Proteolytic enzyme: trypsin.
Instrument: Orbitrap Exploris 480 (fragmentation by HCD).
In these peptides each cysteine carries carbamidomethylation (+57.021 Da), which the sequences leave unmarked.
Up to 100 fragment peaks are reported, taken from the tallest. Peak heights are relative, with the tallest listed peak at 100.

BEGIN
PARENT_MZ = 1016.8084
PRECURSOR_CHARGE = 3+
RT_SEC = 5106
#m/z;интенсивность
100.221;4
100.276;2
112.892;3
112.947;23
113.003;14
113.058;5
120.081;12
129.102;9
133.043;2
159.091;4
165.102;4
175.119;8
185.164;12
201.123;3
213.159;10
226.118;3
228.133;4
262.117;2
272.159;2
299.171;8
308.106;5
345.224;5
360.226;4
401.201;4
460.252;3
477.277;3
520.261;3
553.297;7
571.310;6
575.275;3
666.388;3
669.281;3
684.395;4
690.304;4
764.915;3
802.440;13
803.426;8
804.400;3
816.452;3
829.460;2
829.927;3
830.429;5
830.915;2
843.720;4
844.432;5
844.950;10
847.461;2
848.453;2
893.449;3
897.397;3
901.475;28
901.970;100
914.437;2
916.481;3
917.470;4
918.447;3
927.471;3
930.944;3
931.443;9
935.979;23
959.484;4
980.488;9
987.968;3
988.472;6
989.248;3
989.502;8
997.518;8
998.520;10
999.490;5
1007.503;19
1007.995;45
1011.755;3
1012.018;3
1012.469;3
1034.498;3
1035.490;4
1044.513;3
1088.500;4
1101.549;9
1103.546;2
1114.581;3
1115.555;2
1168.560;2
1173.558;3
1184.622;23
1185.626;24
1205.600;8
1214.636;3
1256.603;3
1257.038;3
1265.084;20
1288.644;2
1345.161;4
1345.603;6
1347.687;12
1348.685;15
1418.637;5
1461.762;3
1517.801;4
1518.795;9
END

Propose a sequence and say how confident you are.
{"LVFCPQQAEDNKCEDIGIQIDDDGIR": "firm, 99%"}

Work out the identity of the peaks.
immonium F 120.081 | immonium C(cam) 133.043 | y(1) 175.119 | a(2) 185.164 | b(2) 213.159 | y(3) 345.224 | b(3) 360.226 | y(4) 460.252 | b(4) 520.261 | y(5) 575.275 | y(6) 690.304 | y(8)-NH3 914.437 | y(16)++ 930.944 | y(8) 931.443 | y(17)++ 988.472 | y(9) 1044.513 | y(19)++ 1088.500 | y(10) 1101.549 | y(11) 1214.636 | y(22)++ 1265.084 | y(24)++ 1418.637

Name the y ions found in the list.
y1, y3, y4, y5, y6, y8, y9, y10, y11, y16, y17, y19, y22 and y24.

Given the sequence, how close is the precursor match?
Taking 1016.8061 as the calculated m/z, the error equals +2.3 ppm.

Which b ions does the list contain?
b2, b3 and b4.

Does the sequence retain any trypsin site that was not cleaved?
1 missed: after K12.